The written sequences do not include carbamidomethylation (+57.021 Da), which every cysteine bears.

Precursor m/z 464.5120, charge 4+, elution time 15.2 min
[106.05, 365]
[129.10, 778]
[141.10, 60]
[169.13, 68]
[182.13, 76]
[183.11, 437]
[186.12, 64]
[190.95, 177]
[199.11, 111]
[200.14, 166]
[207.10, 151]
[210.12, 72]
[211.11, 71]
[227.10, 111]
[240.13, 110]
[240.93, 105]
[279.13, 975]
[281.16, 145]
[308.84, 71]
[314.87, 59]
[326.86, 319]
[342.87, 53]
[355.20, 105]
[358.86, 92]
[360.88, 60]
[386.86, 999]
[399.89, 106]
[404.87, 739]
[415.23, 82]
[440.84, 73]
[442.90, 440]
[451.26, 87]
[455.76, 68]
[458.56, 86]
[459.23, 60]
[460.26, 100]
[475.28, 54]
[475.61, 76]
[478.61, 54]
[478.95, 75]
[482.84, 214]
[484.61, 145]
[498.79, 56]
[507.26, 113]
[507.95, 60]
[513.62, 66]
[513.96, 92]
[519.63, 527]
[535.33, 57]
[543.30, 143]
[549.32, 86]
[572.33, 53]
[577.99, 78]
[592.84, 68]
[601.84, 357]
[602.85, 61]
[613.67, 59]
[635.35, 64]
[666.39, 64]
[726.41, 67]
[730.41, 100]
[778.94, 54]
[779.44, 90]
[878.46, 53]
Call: QVAPEKPVKKQKTGETS (prob. 0.90)
Calculated mass: 1854.0211 Da; Explained intensity: 26%; From protein: Activated RNA polymerase II transcriptional coactivator p15 (SUB1, P53999); Protein positions: 30-46; Taxon: Homo sapiens; Observed mass: 1854.019 Da
Labelled peaks: y1 106.05 | a2 200.14 | y2 207.10 | b2-H2O 210.12 | b2-NH3 211.11 | b3-H2O 281.16 | PEK internal 355.20 | parent-NH3 4+ 460.26 | b5-H2O 507.26 | y14 3+ 519.63 | y15 3+ 543.30 | y11-H2O 2+ 592.84 | y11 2+ 601.84 | b6-H2O 635.35 | y13 2+ 730.41 | y14 2+ 778.94 | y14 2+ isotope 779.44 | y8 878.46

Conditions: Species of origin: Homo sapiens. The data were collected using HCD fragmentation.